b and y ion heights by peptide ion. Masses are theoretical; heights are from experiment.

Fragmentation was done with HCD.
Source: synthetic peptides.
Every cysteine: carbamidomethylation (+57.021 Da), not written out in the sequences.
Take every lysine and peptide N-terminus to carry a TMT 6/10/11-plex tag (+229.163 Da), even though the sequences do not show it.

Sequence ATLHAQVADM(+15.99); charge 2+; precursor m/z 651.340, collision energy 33
| 166.053 | 9 | (y1)
| 281.080 | 12 | (y2)
| 352.117 | 9 | (y3)
| 362.221 | 22 | (b5^2+)
| 402.255 | 3 | (b2)
| 426.250 | 100 | (b6^2+)
| 451.186 | 5 | (y4)
| 475.785 | 48 | (b7^2+)
| 511.303 | 22 | (b8^2+)
| 515.339 | 12 | (b3)
| 568.817 | 46 | (b9^2+)
| 579.244 | 2 | (y5)
| 652.398 | 19 | (b4)
| 723.435 | 17 | (b5)
| 851.494 | 13 | (b6)
| 950.562 | 7 | (b7)
| 1021.599 | 3 | (b8)
| 1136.626 | 2 | (b9)

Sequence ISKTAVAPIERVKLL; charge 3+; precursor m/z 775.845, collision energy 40
| 132.102 | 4 | (y1)
| 343.254 | 72 | (b1)
| 394.276 | 16 | (b3^2+)
| 429.310 | 26 | (y5^2+)
| 430.286 | 26 | (b2)
| 444.800 | 34 | (b4^2+)
| 480.318 | 100 | (b5^2+)
| 493.832 | 5 | (y6^2+)
| 529.852 | 71 | (b6^2+)
| 565.371 | 63 | (b7^2+)
| 598.900 | 12 | (y8^2+)
| 602.444 | 32 | (y3)
| 613.897 | 7 | (b8^2+)
| 634.419 | 7 | (y9^2+)
| 670.439 | 16 | (b9^2+)
| 701.512 | 22 | (y4)
| 734.961 | 8 | (b10^2+)
| 769.995 | 9 | (y12^2+)
| 813.011 | 7 | (b11^2+)
| 857.613 | 14 | (y5)
| 888.592 | 11 | (b4)
| 948.624 | 6 | (y13^2+)
| 959.629 | 22 | (b5)
| 992.140 | 14 | (y14^2+)
| 1058.697 | 21 | (b6)
| 1129.734 | 18 | (b7)
| 1196.793 | 27 | (y8)
| 1267.830 | 20 | (y9)
| 1366.898 | 10 | (y10)
| 1437.935 | 10 | (y11)
| 1538.983 | 10 | (y12)

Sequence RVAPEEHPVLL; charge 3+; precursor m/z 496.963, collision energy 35
| 132.102 | 2 | (y1)
| 245.186 | 7 | (y2)
| 386.271 | 1 | (b1)
| 391.740 | 6 | (b5^2+)
| 441.307 | 1 | (y4)
| 456.261 | 37 | (b6^2+)
| 524.790 | 100 | (b7^2+)
| 556.377 | 1 | (b3)
| 573.317 | 6 | (b8^2+)
| 622.851 | 4 | (b9^2+)
| 782.472 | 3 | (b5)
| 911.515 | 15 | (b6)
| 1048.574 | 2 | (b7)

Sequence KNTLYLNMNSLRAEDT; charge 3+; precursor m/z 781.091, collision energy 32
| 294.218 | 5 | (b1^2+)
| 351.239 | 11 | (b2^2+)
| 401.763 | 47 | (b3^2+)
| 458.305 | 79 | (b4^2+)
| 539.837 | 100 | (b5^2+)
| 596.379 | 53 | (b6^2+)
| 653.400 | 53 | (b7^2+)
| 718.920 | 16 | (b8^2+)
| 775.942 | 11 | (b9^2+)
| 791.389 | 11 | (y7)
| 819.458 | 11 | (b10^2+)
| 905.432 | 16 | (y8)
| 915.603 | 5 | (b4)
| 1036.473 | 11 | (y9)
| 1078.666 | 5 | (b5)
| 1150.516 | 21 | (y10)
| 1263.600 | 16 | (y11)
| 1426.663 | 11 | (y12)